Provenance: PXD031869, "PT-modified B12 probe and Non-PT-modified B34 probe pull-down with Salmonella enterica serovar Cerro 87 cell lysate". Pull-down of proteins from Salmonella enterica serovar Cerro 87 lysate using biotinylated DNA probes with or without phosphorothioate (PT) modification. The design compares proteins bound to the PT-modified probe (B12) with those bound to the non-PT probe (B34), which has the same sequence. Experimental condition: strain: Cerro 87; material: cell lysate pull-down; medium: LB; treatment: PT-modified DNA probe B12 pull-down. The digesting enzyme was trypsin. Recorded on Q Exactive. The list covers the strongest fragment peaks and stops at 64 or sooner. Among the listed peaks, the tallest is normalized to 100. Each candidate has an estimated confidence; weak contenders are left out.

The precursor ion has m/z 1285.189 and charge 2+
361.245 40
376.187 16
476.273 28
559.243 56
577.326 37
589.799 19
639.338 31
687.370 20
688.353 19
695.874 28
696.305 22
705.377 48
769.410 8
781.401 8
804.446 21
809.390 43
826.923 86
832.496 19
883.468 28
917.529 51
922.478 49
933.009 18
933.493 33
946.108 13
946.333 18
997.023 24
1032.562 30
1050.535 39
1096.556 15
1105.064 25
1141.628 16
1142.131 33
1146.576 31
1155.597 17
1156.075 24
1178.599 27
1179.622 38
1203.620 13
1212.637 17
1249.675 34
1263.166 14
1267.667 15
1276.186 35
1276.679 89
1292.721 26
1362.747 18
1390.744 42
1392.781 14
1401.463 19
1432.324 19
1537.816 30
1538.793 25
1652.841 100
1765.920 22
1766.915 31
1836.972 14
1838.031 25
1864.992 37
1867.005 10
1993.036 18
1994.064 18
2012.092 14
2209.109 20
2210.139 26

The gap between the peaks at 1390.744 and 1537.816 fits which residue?
A difference of 147.072 is observed; it matches phenylalanine (F), residue mass 147.068.

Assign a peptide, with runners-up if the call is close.
#1 ATDRDHLLQQVLFDLVQTDTIK [99%]

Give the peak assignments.
y3 at 361.245, int LFD at 376.187, y4 at 476.273, b5 at 559.243, y5 at 577.326, b11++ at 639.338, y6-H2O at 687.370, y6-NH3 at 688.353, b12++ at 695.874, b6 at 696.305, y6 at 705.377, b13++ at 769.410, y7 at 804.446, b7 at 809.390, b14++ at 826.923, b15++ at 883.468, y8 at 917.529, b8 at 922.478, b16++ at 933.009, b17++ at 997.023, y9 at 1032.562, b9 at 1050.535, b19-NH3++ at 1096.556, b19++ at 1105.064, y19++ at 1141.628, y19++ isotope at 1142.131, b20-H2O++ at 1146.576, b20++ at 1155.597, b10 at 1178.599, y10 at 1179.622, b21-NH3++ at 1203.620, y21++ at 1249.675, precursor-H2O++ at 1276.186, precursor-NH3++ at 1276.679, y11 at 1292.721, a12 at 1362.747, b12 at 1390.744, b13 at 1537.816, b14 at 1652.841, b15 at 1765.920, b15 isotope at 1766.915, b16 at 1864.992, b17 at 1993.036, b19 at 2209.109

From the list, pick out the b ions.
b5, b6, b7, b8, b9, b10, b11, b12, b13, b14, b15, b16, b17, b19 and b20.

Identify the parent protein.
N-acetylmuramoyl-L-alanine amidase AmiA (amiA, P33772, Salmonella typhimurium), residues 178 to 199 (other genes whose proteins hold it: 1).

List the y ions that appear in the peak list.
y3, y4, y5, y6, y7, y8, y9, y10, y11, y19 and y21.

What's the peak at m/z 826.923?
m/z 826.923, ion b14++, the first 14 residues (ATDRDHLLQQVLFD), charge 2+.